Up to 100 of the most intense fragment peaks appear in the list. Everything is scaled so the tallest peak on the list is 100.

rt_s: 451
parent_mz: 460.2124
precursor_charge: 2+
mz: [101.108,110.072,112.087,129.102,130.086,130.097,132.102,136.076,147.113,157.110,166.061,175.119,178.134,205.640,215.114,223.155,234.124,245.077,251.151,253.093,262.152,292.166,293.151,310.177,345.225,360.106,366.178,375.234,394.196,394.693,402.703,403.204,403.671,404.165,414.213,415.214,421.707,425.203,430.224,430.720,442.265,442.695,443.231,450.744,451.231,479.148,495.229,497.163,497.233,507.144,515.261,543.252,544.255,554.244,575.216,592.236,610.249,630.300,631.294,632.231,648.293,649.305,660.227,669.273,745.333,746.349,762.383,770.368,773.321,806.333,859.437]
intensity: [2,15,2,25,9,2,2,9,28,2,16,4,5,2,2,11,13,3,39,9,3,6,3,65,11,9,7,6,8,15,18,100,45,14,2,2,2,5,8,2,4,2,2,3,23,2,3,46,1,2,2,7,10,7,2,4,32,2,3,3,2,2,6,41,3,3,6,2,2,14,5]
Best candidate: LHDEDYK
Probability correct: 50%
Alternative assignments: IHDEDYK 50%
The sequence fits with Ile and with Leu.
Observed mass: 918.410 Da
Fragment matches (top candidate): {"Imm-K": 101.108, "Imm-H": 110.072, "y1-H2O": 129.102, "y1-NH3": 130.086, "Imm-Y": 136.076, "y1": 147.113, "a2": 223.155, "int. DE": 245.077, "b2": 251.151, "int. HD": 253.093, "y2-H2O": 292.166, "y2-NH3": 293.151, "y2": 310.177, "int. DED": 360.106, "b3": 366.178, "y6^2+": 403.671, "y3": 425.203, "int. HDED": 497.163, "y4": 554.244, "b5-H2O": 592.236, "b5": 610.249, "y5": 669.273, "y6": 806.333}

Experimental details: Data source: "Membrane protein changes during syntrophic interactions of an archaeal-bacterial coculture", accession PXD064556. Organisms in this study: Nitratidesulfovibrio vulgaris str. Hildenborough and Methanococcus maripaludis S2. Digestion: trypsin. Recorded with HCD fragmentation (instrument: Orbitrap Exploris 480).